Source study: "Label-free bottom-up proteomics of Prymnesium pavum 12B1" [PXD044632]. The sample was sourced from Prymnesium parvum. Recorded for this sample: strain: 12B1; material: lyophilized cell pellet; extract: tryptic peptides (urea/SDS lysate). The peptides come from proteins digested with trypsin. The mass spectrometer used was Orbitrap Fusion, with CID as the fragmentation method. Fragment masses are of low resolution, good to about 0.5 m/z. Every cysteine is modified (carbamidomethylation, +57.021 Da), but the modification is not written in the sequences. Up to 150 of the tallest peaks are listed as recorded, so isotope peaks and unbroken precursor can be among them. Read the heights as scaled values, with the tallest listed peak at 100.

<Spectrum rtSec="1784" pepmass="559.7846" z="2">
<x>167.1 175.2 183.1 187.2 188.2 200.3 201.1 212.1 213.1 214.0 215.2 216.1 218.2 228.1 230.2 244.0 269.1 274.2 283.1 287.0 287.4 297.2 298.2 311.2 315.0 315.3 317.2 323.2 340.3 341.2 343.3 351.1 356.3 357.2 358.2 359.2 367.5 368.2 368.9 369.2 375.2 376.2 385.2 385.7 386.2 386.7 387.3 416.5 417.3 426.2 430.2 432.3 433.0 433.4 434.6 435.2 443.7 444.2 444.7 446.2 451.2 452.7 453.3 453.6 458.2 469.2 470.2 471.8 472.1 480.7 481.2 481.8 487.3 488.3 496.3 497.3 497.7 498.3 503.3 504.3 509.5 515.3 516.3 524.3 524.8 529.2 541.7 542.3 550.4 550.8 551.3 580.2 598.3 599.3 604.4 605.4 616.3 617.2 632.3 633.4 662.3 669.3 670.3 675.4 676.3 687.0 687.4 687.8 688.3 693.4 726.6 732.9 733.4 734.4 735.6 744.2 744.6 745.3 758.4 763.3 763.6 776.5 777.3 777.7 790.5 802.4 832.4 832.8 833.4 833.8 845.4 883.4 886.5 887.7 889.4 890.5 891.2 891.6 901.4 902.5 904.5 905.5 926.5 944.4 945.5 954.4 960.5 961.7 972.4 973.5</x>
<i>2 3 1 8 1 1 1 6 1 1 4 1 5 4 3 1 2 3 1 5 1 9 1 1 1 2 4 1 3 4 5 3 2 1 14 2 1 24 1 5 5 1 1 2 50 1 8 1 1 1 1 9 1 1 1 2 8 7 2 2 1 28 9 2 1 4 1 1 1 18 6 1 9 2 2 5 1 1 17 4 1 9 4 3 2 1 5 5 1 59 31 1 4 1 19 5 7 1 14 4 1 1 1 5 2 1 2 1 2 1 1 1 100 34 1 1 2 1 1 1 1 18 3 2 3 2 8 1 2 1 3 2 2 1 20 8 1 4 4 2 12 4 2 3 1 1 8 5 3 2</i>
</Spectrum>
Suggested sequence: ASAGVTEADVAK
ID confidence: 0.99
Mods: none
Molecular formula: C46H79N13O19
Monoisotopic mass: 1117.5615 Da
Precursor mass error: -6.1 ppm
Intensity explained: 57%
Bond coverage: 9 of 11
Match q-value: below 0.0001
Protein match: Glycine cleavage system P protein (AB1Y20_017002, A0AB34I7M3)
Residues: 834-845
Organism: Prymnesium parvum
Measured neutral mass: 1117.555 Da
Assigned peaks: b3-H2O at 212.1 | y2 at 218.2 | b3 at 230.2 | y3 at 317.2 | a5 at 358.2 | b5-H2O at 368.2 | b5 at 386.2 | y4 at 432.3 | b6-H2O at 469.2 | b6-H2O M+1 at 470.2 | y10^2 at 480.7 | b6 at 487.3 | b6 M+1 at 488.3 | y5 at 503.3 | y5 M+1 at 504.3 | y11-H2O^2 at 515.3 | precursor-H2O^2 at 550.8 | b7-H2O at 598.3 | b7-H2O M+1 at 599.3 | b7 at 616.3 | b7 M+1 at 617.2 | y6 at 632.3 | y6 M+1 at 633.4 | b8 at 687.4 | y7 at 733.4 | y7 M+1 at 734.4 | y8 at 832.4 | b10-H2O at 883.4 | y9 at 889.4 | y9 M+1 at 890.5 | b10 at 901.4 | b10 M+1 at 902.5 | a11 at 944.4 | y10 at 960.5 | y10 M+1 at 961.7